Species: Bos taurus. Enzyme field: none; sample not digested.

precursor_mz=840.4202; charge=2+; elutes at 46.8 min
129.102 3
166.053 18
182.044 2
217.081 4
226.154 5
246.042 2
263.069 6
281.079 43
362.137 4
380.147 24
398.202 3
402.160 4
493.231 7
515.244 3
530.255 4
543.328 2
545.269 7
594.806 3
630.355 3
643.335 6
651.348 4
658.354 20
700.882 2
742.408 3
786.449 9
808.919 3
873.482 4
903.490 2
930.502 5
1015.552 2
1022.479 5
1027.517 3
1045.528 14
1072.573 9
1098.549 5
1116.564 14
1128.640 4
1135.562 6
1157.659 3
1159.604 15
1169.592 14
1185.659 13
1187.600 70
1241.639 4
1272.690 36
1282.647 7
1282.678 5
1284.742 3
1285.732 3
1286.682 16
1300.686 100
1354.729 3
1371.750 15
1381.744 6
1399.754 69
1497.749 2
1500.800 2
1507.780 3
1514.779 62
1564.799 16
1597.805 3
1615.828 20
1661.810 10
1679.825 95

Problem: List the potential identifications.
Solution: DGPKFLKSGDAAIVDM[Oxidation] 99%

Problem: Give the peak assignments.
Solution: 166.05 (y1); 281.08 (y2); 380.15 (y3); 493.23 (y4); 1022.48 (y10); 1135.56 (y11); 1507.78 (y14); 1564.80 (y15); 398.20 (b4); 545.27 (b5); 658.35 (b6); 786.45 (b7); 873.48 (b8); 930.50 (b9); 1045.53 (b10); 1116.56 (b11); 1187.60 (b12); 1300.69 (b13); 1399.75 (b14); 1514.78 (b15); 217.08 (y2-CH4SO); 263.07 (y2-H2O); 362.14 (y3-H2O); 1500.80 (y15-CH4SO); 1027.52 (b10-H2O); 1098.55 (b11-H2O); 1169.59 (b12-H2O); 1282.68 (b13-H2O); 1381.74 (b14-H2O); 1497.75 (b15-NH3); 630.36 (a6); 1159.60 (a12); 1272.69 (a13); 1371.75 (a14); 1679.83 (parent); 226.15 (int. PK)

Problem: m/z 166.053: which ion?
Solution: You are looking at y1 at m/z 166.053, which corresponds to the last residue (M), charge 1+.

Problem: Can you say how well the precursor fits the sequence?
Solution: The expected m/z is 840.4191, making the error +1.3 ppm.

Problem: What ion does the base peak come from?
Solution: m/z 1300.686 is identified as b13, representing the first 13 residues (DGPKFLKSGDAAI), charge 1+.

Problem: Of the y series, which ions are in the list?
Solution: y1, y2, y3, y4, y10, y11, y14 and y15.